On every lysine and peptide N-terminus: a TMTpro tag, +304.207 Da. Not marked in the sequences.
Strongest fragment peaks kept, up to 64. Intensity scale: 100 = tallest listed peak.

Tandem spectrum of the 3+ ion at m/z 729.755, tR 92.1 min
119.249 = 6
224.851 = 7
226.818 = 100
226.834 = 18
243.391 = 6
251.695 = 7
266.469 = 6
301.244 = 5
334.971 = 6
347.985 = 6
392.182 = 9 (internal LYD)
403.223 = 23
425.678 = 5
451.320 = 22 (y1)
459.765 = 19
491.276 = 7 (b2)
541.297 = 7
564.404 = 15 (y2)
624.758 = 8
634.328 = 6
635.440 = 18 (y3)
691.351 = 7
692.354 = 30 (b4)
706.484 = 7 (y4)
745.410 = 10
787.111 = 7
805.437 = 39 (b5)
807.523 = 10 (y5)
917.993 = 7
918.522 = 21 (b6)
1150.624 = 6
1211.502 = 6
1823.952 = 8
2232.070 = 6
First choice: GESNILYDALTAAIK - firm
Molecular formula: C86[13C]14H165N19[15N]4O30; Explained intensity: 38%; Bonds covered: 9 of 14; Organism: Bdellovibrio bacteriovorus; Order not fixed by the main ion series: G1-E2, S3-N4, Y7-L10

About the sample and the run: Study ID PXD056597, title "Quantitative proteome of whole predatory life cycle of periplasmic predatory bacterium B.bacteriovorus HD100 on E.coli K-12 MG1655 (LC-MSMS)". In terms of species, the sample is from Bdellovibrio bacteriovorus HD100. Recorded for this sample: strain: HD100 and K-12 MG1655; material: cell pellet; genotype: wild type; medium: Ca/HEPES buffer. The digesting enzyme was trypsin. The data come from Orbitrap Fusion Lumos.